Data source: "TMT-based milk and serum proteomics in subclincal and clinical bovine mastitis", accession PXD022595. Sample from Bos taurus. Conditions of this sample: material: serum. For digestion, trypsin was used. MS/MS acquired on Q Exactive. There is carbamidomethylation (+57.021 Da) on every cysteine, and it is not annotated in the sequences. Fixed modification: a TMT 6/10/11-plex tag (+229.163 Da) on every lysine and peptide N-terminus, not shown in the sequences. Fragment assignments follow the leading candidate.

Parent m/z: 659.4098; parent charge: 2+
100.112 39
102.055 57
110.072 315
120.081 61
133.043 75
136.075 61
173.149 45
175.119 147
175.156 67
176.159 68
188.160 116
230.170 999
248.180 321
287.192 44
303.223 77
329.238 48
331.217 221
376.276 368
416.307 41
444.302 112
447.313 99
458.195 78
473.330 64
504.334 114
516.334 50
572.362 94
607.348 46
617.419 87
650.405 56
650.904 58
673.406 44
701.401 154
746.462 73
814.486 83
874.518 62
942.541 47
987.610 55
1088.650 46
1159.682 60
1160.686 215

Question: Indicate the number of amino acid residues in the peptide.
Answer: A total of 7 residues.

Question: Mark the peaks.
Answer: {"intact tag": 230.170, "y1": 376.276, "b1": 331.217, "b4": 701.401, "y2": 504.334, "b2": 444.302, "b3": 572.362, "y3": 617.419, "b5": 814.486, "a1": 303.223, "y4": 746.462, "y5": 874.518, "precursor-NH3++": 650.904, "imm E": 102.055, "precursor-H2O++": 650.405, "y6": 987.610, "b6": 942.541, "a4": 673.406, "a2": 416.307}

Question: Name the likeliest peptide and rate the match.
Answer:
#1 TLQELQK - 99%

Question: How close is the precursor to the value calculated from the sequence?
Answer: The error is -1.4 ppm relative to the theoretical m/z of 659.4107.

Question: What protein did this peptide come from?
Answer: Apolipoprotein B (APOB, E1BNR0), residues 325 to 331 (not unique: other genes encoding it, 1).

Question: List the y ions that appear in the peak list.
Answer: y1, y2, y3, y4, y5 and y6.